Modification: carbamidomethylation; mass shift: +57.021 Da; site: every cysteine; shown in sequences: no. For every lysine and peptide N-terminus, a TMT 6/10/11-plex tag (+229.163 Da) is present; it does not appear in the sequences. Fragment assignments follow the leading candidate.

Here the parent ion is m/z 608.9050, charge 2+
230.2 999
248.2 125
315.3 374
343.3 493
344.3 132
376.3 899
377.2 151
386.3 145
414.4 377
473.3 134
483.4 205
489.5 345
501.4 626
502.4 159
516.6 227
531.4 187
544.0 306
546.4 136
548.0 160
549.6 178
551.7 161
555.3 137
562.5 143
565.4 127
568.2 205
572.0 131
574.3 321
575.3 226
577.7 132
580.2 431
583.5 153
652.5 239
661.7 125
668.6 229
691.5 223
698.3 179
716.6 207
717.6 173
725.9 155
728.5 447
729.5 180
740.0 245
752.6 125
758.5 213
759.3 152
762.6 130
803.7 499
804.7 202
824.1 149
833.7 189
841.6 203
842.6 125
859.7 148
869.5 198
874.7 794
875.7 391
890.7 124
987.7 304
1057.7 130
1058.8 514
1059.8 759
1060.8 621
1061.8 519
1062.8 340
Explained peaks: a1 315.3 | b1 343.3 | y1 376.3 | y1 13C 377.2 | a2 386.3 | b2 414.4 | a3 473.3 | b3-H2O 483.4 | y2 489.5 | b3 501.4 | b3 13C 502.4 | y4 716.6 | b5 728.5 | b5 13C 729.5 | y5 803.7 | y5 13C 804.7 | b6 841.6 | b6 13C 842.6 | y6 874.7 | y6 13C 875.7
Call: IASINIK - 95%
Theoretical neutral mass: 1215.7957 Da
Explained intensity: 39%
Bonds covered: 5 of 6
From protein: microtubule-severing ATPase (PCAL00307_LOCUS11436, A0A7S4E882)
Taxon: Pelagomonas calceolata
Measured neutral mass: 1215.795 Da
Stretches of unproven order: I4-N5

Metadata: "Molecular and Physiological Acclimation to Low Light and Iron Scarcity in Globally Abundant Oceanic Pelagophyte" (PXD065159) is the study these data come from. The sample was taken from Pelagomonas calceolata. Cell pellets lysed, proteins reduced, alkylated, trypsin digested, C18 desalted, TMT10plex labelled with pooled reference channels, five sets fractionated by high-pH C18 and analysed on an LTQ Orbitrap Velos. Experimental condition: strain: CCMP1756; material: cells; medium: Aquil synthetic seawater; mixed conditions: iron replete, deplete and resupply at high and low light, day and night, plus pooled reference; fraction: 9. Peptides were generated by digestion with trypsin. MS instrument: LTQ Orbitrap Velos | fragmentation: CID. The fragment scans are low resolution (about ±0.5 m/z).